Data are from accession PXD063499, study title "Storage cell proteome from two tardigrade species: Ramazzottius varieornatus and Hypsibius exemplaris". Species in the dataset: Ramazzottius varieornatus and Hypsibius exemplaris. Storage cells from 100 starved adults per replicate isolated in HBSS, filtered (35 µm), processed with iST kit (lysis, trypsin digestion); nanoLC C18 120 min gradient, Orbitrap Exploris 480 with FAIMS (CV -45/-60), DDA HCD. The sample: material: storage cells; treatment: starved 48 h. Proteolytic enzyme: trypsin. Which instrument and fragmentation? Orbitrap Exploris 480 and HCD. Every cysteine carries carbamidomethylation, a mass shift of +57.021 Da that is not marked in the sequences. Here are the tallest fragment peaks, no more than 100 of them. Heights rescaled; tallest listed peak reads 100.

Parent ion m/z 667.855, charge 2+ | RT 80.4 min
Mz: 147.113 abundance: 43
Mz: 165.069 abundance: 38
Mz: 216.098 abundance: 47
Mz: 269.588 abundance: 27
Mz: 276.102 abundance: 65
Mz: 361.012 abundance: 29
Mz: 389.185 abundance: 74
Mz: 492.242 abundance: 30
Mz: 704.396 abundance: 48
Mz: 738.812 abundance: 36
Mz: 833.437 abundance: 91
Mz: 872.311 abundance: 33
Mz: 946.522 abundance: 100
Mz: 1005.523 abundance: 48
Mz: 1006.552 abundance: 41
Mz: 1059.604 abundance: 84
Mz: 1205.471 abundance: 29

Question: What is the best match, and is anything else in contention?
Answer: {"M[Oxidation]QLLEVITTDR": 0.99}

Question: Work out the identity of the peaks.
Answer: y8 at 946.522 | y7 at 833.437 | y9 at 1059.604 | b3 at 389.185 | b2 at 276.102 | y6 at 704.396 | y4 at 492.242

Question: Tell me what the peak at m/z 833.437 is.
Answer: The ion observed at m/z 833.437 is y7. It represents the last 7 residues (EVITTDR), charge 1+.

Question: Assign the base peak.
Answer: m/z 946.522 corresponds to y8, i.e. the last 8 residues (LEVITTDR), charge 1+.

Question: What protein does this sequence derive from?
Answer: Trifunctional enzyme subunit alpha, mitochondrial (RvY_16935-1, A0A1D1W0A0, Ramazzottius varieornatus), residues 522 to 532.

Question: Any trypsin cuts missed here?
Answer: Zero.